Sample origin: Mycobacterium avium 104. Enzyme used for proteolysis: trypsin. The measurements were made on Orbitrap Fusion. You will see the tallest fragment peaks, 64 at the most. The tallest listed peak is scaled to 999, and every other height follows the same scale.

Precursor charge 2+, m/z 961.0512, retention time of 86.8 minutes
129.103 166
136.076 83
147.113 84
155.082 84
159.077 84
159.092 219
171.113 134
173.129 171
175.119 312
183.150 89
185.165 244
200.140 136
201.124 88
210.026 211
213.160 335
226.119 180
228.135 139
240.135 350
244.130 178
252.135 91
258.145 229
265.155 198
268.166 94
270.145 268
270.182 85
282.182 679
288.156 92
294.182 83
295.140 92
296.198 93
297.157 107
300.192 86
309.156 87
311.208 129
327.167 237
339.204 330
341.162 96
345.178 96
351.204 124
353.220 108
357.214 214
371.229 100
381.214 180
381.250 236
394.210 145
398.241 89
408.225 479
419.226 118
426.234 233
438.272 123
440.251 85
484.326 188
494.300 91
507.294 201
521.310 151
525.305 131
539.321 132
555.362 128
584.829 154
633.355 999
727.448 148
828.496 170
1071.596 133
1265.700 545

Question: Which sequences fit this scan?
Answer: LVGSLSVPPGWTTAAPVLR
Reliability: 0.99

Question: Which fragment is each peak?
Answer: 159.092 is imm. W, 175.119 is y1, 185.165 is a2, 213.160 is b2, 226.119 is VGS-H2O internal, 240.135 is AAP internal, 244.130 is VGS internal, 252.135 is PPG internal, 258.145 is GSL internal, 268.166 is APV internal, 270.145 is SLS-H2O internal, 270.182 is b3, 282.182 is LSV-H2O internal, 288.156 is SLS internal, 294.182 is VPP internal, 300.192 is LSV internal, 339.204 is b4-H2O, 341.162 is PGW internal, 345.178 is GSLS internal, 351.204 is VPPG internal, 357.214 is b4, 381.214 is SVPP internal, 381.250 is APVL internal, 484.326 is y4, 539.321 is b6-H2O, 555.362 is y5, 584.829 is y11++, 633.355 is y12++, 727.448 is y7, 828.496 is y8, 1071.596 is y10, 1265.700 is y12